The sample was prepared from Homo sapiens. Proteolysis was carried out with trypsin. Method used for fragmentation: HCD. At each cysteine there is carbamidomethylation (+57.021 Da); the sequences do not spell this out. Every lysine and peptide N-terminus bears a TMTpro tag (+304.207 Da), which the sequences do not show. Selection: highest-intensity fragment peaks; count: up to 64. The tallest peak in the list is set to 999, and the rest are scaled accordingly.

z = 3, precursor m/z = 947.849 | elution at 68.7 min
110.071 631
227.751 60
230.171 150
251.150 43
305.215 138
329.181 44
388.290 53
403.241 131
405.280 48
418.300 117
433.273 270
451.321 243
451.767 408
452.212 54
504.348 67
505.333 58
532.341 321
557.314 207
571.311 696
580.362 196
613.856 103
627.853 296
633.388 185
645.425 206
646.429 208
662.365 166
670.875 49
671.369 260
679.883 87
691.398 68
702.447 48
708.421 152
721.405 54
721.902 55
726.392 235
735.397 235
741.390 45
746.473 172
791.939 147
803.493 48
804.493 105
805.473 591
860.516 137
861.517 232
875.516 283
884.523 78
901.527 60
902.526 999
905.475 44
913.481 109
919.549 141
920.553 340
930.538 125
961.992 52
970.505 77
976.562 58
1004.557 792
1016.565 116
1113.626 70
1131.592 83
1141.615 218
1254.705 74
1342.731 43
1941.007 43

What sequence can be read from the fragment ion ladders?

The precursor at m/z 947.849 with charge 3+ has a neutral mass of 2840.525 Da.

For the y series, read from the C-terminus and start from water plus a proton (19.018):
y1 451.321: +432.303 = K(+304.21)
y2 580.362: +129.041 = E
y3 708.421: +128.059 = Q
y4 805.473: +97.052 = P
y5 902.526: +97.053 = P
y6 1016.565: +114.039 = N
y7 1131.592: +115.027 = D
How far from the last y ion to MH+? 1709.94 = an unresolved gap

Beginning at a proton (1.007), read the b ions from the N-terminus:
b1 418.300: +417.293 = L/I with the terminal +304.21
b2 505.333: +87.033 = S
b3 633.388: +128.055 = Q
b4 746.473: +113.085 = L/I
b5 875.516: +129.043 = E
b6 1004.557: +129.041 = E
b7 1141.615: +137.058 = H
b8 1254.705: +113.090 = L/I

Between the cleavages of b 1254.705 and y 1131.592, by the precursor mass: 456.24 = an unresolved gap

What the steps support is LSQLEEHL{456.24}DNPPQEK; they leave the rest open. Any L could be I.

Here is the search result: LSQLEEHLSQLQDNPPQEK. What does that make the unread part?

456.24 = SQLQ (calculated 456.233)
Calculated mass 2840.517 Da; observed 2840.525 Da.

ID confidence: 0.99
Identified fragments: 110.071 [immonium H], 251.150 [int(HL)], 305.215 [intact tag], 329.181 [int(SQL)], 403.241 [y4^2+], 418.300 [b1], 451.321 [y1], 451.767 [y5^2+], 452.212 [int(PPQE)], 505.333 [b2], 571.311 [b7^2+], 580.362 [y2], 627.853 [b8^2+], 633.388 [b3], 662.365 [b9-H2O^2+], 671.369 [b9^2+], 691.398 [y3-NH3], 708.421 [y3], 726.392 [b10-H2O^2+], 735.397 [b10^2+], 746.473 [b4], 791.939 [b11^2+], 805.473 [y4], 875.516 [b5], 884.523 [y5-H2O], 902.526 [y5], 913.481 [b13^2+], 961.992 [b14-NH3^2+], 970.505 [b14^2+], 976.562 [a6], 1004.557 [b6], 1016.565 [y6], 1113.626 [a7], 1131.592 [y7], 1141.615 [b7], 1254.705 [b8]